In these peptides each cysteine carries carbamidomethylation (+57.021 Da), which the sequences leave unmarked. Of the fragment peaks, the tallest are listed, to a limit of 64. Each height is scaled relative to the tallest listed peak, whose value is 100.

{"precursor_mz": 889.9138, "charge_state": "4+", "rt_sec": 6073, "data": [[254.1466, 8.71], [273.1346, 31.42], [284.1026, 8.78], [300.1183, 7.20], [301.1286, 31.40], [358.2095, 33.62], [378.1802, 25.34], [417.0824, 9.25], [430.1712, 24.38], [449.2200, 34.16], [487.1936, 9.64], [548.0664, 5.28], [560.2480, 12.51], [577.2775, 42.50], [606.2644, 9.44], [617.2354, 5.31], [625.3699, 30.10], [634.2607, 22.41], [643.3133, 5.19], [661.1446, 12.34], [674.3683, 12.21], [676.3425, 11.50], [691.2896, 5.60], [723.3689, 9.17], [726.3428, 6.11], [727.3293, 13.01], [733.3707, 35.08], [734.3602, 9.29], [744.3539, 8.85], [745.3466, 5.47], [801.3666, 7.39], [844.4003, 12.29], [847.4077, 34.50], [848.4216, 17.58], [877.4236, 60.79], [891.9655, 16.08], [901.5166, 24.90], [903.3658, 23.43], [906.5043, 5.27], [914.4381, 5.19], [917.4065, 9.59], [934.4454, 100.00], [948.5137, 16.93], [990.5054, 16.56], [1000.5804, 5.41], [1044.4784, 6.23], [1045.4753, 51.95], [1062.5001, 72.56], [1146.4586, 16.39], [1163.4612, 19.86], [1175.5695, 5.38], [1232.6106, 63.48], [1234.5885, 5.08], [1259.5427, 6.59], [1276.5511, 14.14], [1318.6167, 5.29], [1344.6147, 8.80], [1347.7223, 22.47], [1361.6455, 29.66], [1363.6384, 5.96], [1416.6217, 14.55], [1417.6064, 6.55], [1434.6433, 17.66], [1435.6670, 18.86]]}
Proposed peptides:
1. NWEGFGPDPYLTGIAM(+15.99)SETIEGIQSNGVQACAK: 99%
Elemental formula: C154H234N40O53S2
Monoisotopic mass: 3555.6286 Da
Backbone bonds with an ion: 20 of 32
Taxon: Sordaria macrospora
Observed mass: 3555.626 Da
Assignments: a2 (273.1346); b2-NH3 (284.1026); b2 (301.1286); y3 (378.1802); b3 (430.1712); y4 (449.2200); b4 (487.1936); y5-NH3 (560.2480); y5 (577.2775); a5 (606.2644); b5-NH3 (617.2354); b5 (634.2607); y6 (676.3425); b6 (691.2896); y7 (733.3707); y16-NH3++ (844.4003); y8 (847.4077); b8 (903.3658); y9-NH3 (917.4065); y9 (934.4454); y10-H2O (1044.4784); y10-NH3 (1045.4753); y10 (1062.5001); b10-NH3 (1146.4586); b10 (1163.4612); y11 (1175.5695); y12 (1232.6106); b11-NH3 (1259.5427); b11 (1276.5511); y25-H2O++ (1318.6167); y13-NH3 (1344.6147); y13 (1361.6455); b13-H2O (1416.6217); b13-NH3 (1417.6064); b13 (1434.6433)

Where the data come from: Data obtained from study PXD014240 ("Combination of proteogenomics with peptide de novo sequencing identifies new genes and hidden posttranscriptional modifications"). Derived from Sordaria macrospora. Experimental condition: strain: R19027 (wild type); genotype: wild type; genome: PRJNA391581; material: mycelium; time: 7 days; medium: BMM liquid medium; method: trypsin digestion, pH 8. The digest was prepared with trypsin.